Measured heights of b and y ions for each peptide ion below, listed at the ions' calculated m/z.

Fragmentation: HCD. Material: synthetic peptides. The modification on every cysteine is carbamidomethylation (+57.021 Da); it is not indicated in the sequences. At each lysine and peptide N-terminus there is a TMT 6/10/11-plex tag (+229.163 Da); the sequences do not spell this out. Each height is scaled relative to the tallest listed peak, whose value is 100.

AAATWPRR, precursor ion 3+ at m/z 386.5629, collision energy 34
175.119 100 y1+
214.640 21 y3++
301.207 12 b1+
307.680 11 y4++
372.244 33 b2+
393.722 4 y6++
428.273 35 y3+
429.241 17 y7++
443.282 64 b3+
492.285 13 b7++
544.329 77 b4+
614.352 6 y4+
730.409 7 b5+

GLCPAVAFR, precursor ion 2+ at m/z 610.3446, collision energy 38
175.119 100 y1+
287.192 26 b1+
322.187 9 y2+
393.224 14 y3+
400.276 26 b2+
492.293 7 y4+
560.306 76 b3+
660.383 40 y6+
728.396 65 b5+
820.413 20 y7+
827.465 42 b6+
898.502 34 b7+
933.497 12 y8+

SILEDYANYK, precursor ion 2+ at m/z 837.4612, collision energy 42
317.202 100 b1+
376.276 37 y1+
430.286 61 b2+
539.339 25 y2+
543.370 27 b3+
653.382 19 y3+
672.413 20 b4+
724.419 12 y4+
787.440 70 b5+
887.482 14 y5+
950.503 14 b6+
1002.509 5 y6+
1021.540 8 b7+
1131.552 3 y7+
1135.583 7 b8+
1244.636 3 y8+
1298.647 1 b9+
1357.720 2 y9+

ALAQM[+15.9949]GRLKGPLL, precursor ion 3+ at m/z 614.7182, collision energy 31
301.207 2 b1+
414.291 1 b2+
485.328 2 b3+
487.276 1 b7++
541.866 2 y8++
613.387 2 b4+
615.384 100 y9++

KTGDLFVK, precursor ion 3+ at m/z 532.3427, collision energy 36
294.218 4 b1++
344.742 3 b2++
373.252 3 b3++
376.276 73 y1+
430.766 100 b4++
475.344 18 y2+
487.308 26 b5++
504.800 2 y7++
560.842 21 b6++
610.376 22 b7++
622.413 12 y3+
688.476 12 b2+
735.497 31 y4+
860.524 7 b4+
907.545 9 y6+
973.608 3 b5+
1008.593 6 y7+
1120.677 4 b6+
1219.745 3 b7+

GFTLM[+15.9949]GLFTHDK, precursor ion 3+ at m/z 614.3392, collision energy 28
287.192 3 b1+
314.684 96 y3++
365.208 69 y4++
376.276 62 y1+
434.260 4 b2+
438.742 41 y5++
491.303 100 y2+
495.285 6 y6++
523.795 11 y7++
535.308 13 b3+
597.313 5 y8++
628.362 98 y3+
648.392 33 b4+
653.855 4 y9++
675.858 7 b10++
729.409 57 y4+
733.371 8 b11++
795.427 9 b5+
852.449 44 b6+
876.478 30 y5+
965.533 22 b7+
1046.583 4 y7+
1112.601 10 b8+
1213.649 8 b9+

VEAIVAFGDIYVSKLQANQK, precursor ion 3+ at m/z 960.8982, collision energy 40
329.239 36 b1+
376.276 31 y1+
458.281 74 b2+
504.334 14 y2+
529.318 100 b3+
618.377 22 y3+
642.402 98 b4+
644.411 7 y7++
687.927 13 y8++
689.414 28 y4+
737.461 7 y9++
741.471 77 b5+
812.508 52 b6+
817.473 26 y5+
818.993 7 y10++
875.535 13 y11++
930.557 26 y6+
933.048 4 y12++
959.576 13 b7+
961.559 11 y13++
976.069 11 b14++
1016.598 6 b8+
1032.611 4 b15++
1035.093 5 y14++
1070.612 9 y15++
1096.640 5 b16++
1120.146 5 y16++
1131.625 44 b9+
1176.688 3 y17++
1189.180 2 b18++
1212.207 3 y18++
1244.709 13 b10+
1276.728 2 y19++
1287.815 5 y7+
1374.847 16 y8+
1407.772 8 b11+
1473.915 5 y9+
1506.841 4 b12+
1636.979 4 y10+

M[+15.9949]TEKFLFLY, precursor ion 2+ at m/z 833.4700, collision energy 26
295.165 2 y2+
377.206 4 b1+
478.253 1 b2+
482.781 3 b4++
556.315 7 b5++
607.296 4 b3+
612.857 33 b6++
686.391 71 b7++
742.933 100 b8++
1059.644 4 y6+
1188.687 4 y7+
1289.734 4 y8+
1371.775 1 b7+

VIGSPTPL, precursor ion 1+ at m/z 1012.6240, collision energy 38
229.155 38 y2+
329.239 71 b1+
330.202 2 y3+
427.255 7 y4+
442.323 57 b2+
499.344 45 b3+
514.287 2 y5+
571.309 1 y6+
586.376 100 b4+
683.429 3 b5+
684.393 5 y7+
784.477 50 b6+

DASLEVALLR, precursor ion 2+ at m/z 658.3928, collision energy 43
175.119 85 y1+
288.203 11 y2+
345.197 39 b1+
401.287 6 y3+
416.234 15 b2+
472.324 7 y4+
503.266 31 b3+
571.393 25 y5+
616.350 30 b4+
700.435 6 y6+
745.393 100 b5+
813.519 5 y7+
844.461 37 b6+
900.551 9 y8+
915.498 36 b7+
971.588 34 y9+
1028.583 5 b8+

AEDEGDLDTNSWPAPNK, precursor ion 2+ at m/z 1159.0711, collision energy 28
376.276 12 y1+
545.277 26 b3+
587.371 61 y3+
658.409 10 y4+
674.319 11 b4+
755.461 100 y5+
846.368 22 b6+
959.452 7 b7+
1074.479 33 b8+
1243.663 24 y9+
1289.569 10 b10+
1376.601 9 b11+
1471.774 11 y11+
1562.681 29 b12+
1730.771 13 b14+

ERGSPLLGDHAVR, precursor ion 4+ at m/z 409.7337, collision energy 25
175.119 7 y1+
241.645 38 y4++
258.161 4 b2++
274.187 13 y2+
286.671 1 b3++
299.159 6 y5++
326.522 2 y9+++
327.670 7 y6++
330.187 11 b4++
345.224 45 y3+
378.714 2 b5++
384.212 6 y7++
426.574 1 y12+++
431.237 21 b10+++
435.256 44 b6++
440.754 2 y8++
454.916 5 b11+++
482.283 13 y4+
487.939 1 b12+++
489.280 5 y9++
491.798 11 b7++
520.309 16 b8++
577.822 100 b9++
597.310 4 y5+
646.351 1 b10++
654.332 12 y6+
767.416 4 y7+
869.504 1 b6+